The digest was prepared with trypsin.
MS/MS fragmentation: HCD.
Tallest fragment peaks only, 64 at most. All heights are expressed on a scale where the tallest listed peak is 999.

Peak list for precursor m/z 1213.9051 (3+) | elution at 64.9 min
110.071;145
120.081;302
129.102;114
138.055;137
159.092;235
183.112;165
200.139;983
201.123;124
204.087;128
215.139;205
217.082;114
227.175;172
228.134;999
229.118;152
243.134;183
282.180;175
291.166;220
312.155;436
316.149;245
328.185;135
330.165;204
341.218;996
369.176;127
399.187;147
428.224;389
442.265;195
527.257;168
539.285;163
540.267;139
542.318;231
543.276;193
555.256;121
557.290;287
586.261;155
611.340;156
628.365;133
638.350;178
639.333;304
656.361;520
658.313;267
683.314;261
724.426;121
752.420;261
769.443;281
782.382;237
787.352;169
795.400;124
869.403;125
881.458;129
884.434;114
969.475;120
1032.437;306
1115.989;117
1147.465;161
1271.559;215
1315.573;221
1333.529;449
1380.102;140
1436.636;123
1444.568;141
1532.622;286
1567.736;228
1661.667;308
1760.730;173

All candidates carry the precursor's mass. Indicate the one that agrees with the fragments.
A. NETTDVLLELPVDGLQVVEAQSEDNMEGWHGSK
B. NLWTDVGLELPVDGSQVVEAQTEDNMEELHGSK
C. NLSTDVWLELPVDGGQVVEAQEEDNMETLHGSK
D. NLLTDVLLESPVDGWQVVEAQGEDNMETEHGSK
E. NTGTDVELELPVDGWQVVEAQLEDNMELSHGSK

Answer: D
Count of matched b and y ions: 2 for A, 3 for B, 3 for C, 18 for D and 2 for E.

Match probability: 99%
Fragment annotation: 291.166 -> y3, 428.224 -> y4, 658.313 -> y6, 787.352 -> y7, 1032.437 -> y9, 1147.465 -> y10, 1333.529 -> y12, 1532.622 -> y14, 1661.667 -> y15, 1760.730 -> y16, 1115.989 -> y20++, 1271.559 -> y23++, 228.134 -> b2, 341.218 -> b3, 442.265 -> b4, 557.290 -> b5, 656.361 -> b6, 769.443 -> b7, 129.102 -> y1-H2O, 1444.568 -> y13-NH3, 539.285 -> b5-H2O, 540.267 -> b5-NH3, 638.350 -> b6-H2O, 639.333 -> b6-NH3, 752.420 -> b7-NH3, 200.139 -> a2, 628.365 -> a6, 201.123 -> internal-VE-CO, 215.139 -> internal-LT, 217.082 -> internal-TD, 227.175 -> internal-LL, 229.118 -> internal-VE, 243.134 -> internal-LE, 312.155 -> internal-PVD, 316.149 -> internal-TDV, 328.185 -> internal-DVL, 330.165 -> internal-LTD, 369.176 -> internal-PVDG, 399.187 -> internal-SPVD, 555.256 -> internal-PVDGW, 683.314 -> internal-PVDGWQ, 110.071 -> H immonium, 159.092 -> W immonium